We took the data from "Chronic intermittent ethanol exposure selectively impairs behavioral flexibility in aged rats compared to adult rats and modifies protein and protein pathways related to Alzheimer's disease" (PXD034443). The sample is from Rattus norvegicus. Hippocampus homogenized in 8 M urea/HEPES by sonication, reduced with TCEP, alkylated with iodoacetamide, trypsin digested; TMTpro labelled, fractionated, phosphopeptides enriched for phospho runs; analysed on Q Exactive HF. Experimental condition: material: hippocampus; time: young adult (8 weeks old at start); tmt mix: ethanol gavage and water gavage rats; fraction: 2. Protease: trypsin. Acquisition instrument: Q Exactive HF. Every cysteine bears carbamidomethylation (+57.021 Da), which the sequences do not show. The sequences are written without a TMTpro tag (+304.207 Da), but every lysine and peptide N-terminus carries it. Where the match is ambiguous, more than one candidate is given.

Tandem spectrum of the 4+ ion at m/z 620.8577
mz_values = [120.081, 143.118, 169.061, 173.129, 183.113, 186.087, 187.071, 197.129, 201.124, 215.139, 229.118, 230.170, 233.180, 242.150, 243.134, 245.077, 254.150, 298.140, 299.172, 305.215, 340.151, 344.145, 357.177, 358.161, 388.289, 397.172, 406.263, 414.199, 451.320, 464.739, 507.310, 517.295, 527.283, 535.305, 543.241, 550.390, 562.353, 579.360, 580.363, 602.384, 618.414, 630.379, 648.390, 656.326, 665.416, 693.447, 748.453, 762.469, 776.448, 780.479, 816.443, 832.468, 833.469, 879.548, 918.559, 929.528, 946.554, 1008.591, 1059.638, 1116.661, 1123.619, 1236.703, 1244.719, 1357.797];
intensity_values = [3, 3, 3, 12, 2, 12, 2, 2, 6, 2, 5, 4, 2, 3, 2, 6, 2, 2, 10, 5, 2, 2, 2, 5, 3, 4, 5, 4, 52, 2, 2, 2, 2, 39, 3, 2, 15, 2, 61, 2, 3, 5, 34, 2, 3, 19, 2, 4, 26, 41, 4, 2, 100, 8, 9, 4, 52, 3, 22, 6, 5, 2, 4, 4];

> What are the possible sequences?
1. TELQGLIGQLDEVSLEK: firm

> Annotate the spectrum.
* 173.129 = internal-SL-CO
* 183.113 = internal-SL-H2O
* 186.087 = internal-QG
* 201.124 = internal-SL
* 215.139 = internal-EL-CO
* 229.118 = internal-LD
* 242.150 = internal-LQ
* 243.134 = internal-EL
* 245.077 = internal-DE
* 299.172 = internal-LQG
* 305.215 = tag ion
* 340.151 = internal-LDE-H2O
* 344.145 = internal-DEV
* 357.177 = internal-QLD
* 358.161 = internal-LDE
* 406.263 = b1
* 414.199 = internal-GQLD
* 451.320 = y1
* 507.310 = a2
* 517.295 = b2-H2O
* 535.305 = b2
* 562.353 = y2-H2O
* 580.363 = y2
* 630.379 = b3-H2O
* 648.390 = b3
* 693.447 = y3
* 748.453 = a4
* 762.469 = y4-H2O
* 776.448 = b4
* 780.479 = y4
* 816.443 = b5-NH3
* 833.469 = b5
* 879.548 = y5
* 918.559 = a6
* 929.528 = b6-NH3
* 946.554 = b6
* 1008.591 = y6
* 1059.638 = b7
* 1116.661 = b8
* 1123.619 = y7
* 1236.703 = y8
* 1244.719 = b9
* 1357.797 = b10

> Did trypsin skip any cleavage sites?
None were missed.

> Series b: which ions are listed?
b1, b2, b3, b4, b5, b6, b7, b8, b9 and b10.

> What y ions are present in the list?
y1, y2, y3, y4, y5, y6, y7 and y8.

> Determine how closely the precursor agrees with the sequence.
The error is -0.6 ppm relative to the theoretical m/z of 620.8580.